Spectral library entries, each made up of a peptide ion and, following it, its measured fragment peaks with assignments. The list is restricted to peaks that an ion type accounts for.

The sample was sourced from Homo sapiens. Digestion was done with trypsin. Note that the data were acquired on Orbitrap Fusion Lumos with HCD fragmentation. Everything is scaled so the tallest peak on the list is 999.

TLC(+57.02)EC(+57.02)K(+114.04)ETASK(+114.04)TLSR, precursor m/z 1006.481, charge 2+
175.1186:193 y(1)
262.1514:287 y(2)
476.2853:397 y(4)
718.4138:233 y(5)
754.8752:261 y(11)^2+
805.4556:703 y(6)
876.4830:350 y(7)
899.4184:730 y(13)^2+
906.3882:230 b(6)
977.5417:927 y(8)
997.4637:270 precursor-H2O^2+
997.9778:577 precursor-NH3^2+
1106.5834:999 y(9)
1348.7067:358 y(10)
1508.7567:310 y(11)
1536.6820:195 b(11)
1637.7544:288 b(12)
1638.7709:358 b(12) iso1
Match confidence: 90%

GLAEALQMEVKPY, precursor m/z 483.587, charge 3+
143.1173:957 a(2)
157.1334:122 internal-LA-CO
171.1121:463 b(2)
173.0933:97 internal-AE-CO
185.1279:119 internal-LA
201.0867:434 internal-AE
228.1703:259 internal-VK
242.1505:296 b(3)
261.0904:284 internal-ME
272.1241:520 internal-AEA
279.1337:999 y(2)
360.1601:184 internal-MEV
371.1938:175 b(4)
407.2286:330 y(3)
442.2323:235 b(5)
506.2971:157 y(4)
635.3391:180 y(5)
766.3840:322 y(6)
894.4399:125 y(7)
Match confidence: 99%

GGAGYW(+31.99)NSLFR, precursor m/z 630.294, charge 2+
120.0804:511 immonium F
136.0754:428 immonium Y
175.1188:434 y(1)
243.1076:302 b(4)
322.1888:501 y(2)
435.2677:239 y(3)
522.3038:482 y(4)
636.3475:738 y(5)
836.4151:612 y(6)-H2O
837.3877:345 y(6)-NH3
854.4170:999 y(6)
1017.4752:509 y(7)
1074.5063:864 y(8)
Match confidence: 90%